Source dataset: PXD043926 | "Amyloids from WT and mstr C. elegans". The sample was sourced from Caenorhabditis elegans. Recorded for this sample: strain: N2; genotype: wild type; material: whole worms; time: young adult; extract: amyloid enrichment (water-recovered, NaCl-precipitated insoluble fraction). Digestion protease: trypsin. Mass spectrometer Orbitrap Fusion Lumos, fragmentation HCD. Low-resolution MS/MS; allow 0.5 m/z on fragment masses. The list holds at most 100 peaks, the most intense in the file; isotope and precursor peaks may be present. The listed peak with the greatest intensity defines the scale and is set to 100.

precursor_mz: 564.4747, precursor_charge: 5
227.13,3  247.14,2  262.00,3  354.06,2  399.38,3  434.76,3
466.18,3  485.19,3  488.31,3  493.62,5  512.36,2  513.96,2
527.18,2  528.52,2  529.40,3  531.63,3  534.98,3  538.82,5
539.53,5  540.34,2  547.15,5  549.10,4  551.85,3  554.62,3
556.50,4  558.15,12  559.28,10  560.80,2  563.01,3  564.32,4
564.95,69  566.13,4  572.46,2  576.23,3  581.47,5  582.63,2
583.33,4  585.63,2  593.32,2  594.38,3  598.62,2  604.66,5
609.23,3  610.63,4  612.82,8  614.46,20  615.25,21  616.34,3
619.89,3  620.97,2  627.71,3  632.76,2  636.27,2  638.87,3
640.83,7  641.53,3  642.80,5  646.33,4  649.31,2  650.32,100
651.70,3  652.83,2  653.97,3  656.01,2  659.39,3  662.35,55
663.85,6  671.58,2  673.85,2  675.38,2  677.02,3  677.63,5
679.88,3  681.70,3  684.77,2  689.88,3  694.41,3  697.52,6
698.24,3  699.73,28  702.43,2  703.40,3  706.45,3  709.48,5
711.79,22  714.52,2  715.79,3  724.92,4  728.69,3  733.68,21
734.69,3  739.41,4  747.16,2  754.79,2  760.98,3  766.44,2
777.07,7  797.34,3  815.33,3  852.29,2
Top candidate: TC(+57.02)HKFPTGFMDVVAIERTNEYFR (confident, 99%)
Calculated monoisotopic mass: 2817.3367 Da
Explained intensity: 14%
Bond coverage: 5 of 22
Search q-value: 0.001
Protein match: Small ribosomal subunit protein eS4 (rps-4, Q9N3X2)
Protein positions: 77-99
Protein's organism: Caenorhabditis elegans
Neutral mass: 2817.337 Da
Order not fixed by the main ion series: T1-C2, H3-K4, F5-V12, V13-I15, E16-E20, Y21-R23
Labelled peaks: 485.19 y3, 558.15 y8++, 699.73 y11++, 262.00 b2, 527.18 b4, 711.79 b12++, 614.46 y4 or y9++